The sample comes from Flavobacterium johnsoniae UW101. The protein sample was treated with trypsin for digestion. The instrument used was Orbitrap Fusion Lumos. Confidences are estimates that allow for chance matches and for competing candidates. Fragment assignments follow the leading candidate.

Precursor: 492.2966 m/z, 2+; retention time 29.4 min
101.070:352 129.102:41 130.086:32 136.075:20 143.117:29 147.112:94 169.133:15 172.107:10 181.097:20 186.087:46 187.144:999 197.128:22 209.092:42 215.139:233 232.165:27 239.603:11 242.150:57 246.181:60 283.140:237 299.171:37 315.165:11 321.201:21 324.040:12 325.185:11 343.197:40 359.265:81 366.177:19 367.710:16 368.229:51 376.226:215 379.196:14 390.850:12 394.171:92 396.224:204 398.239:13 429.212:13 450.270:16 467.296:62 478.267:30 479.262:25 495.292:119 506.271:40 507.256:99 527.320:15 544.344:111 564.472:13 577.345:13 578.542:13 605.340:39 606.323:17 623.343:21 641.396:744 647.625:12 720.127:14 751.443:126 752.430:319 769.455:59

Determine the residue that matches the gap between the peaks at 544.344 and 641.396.
Here the gap is 97.052, a match for proline (P) with its residue mass of 97.053.

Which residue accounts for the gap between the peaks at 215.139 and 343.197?
The gap comes to 128.058. The residue that fits is glutamine (Q), residue mass 128.059.

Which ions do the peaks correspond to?
y1+ at 147.11, y2+ at 246.18, y3+ at 359.27, y5+ at 544.34, y6+ at 641.40, y6++ at 321.20, y7+ at 769.46, b2+ at 215.14, b3+ at 343.20, y1-H2O+ at 129.10, y1-NH3+ at 130.09, y5-NH3+ at 527.32, y7-NH3+ at 752.43, b2-H2O+ at 197.13, b3-H2O+ at 325.19, b5-H2O+ at 479.26, a2+ at 187.14, GQ internal at 186.09, LQ internal at 242.15, QPG internal at 283.14, GQL internal at 299.17, LQPG internal at 396.22, GQLV internal at 398.24, PGQLV internal at 495.29, immonium Q at 101.07

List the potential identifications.
#1 TLQPGQLVK (99%)

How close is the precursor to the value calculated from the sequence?
The mass error is -2.5 ppm, as the calculated m/z is 492.2978.

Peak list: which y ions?
y1, y2, y3, y5, y6 and y7.

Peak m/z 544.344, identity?
The m/z 544.344 peak is y5+, meaning the last 5 residues (GQLVK), charge 1+.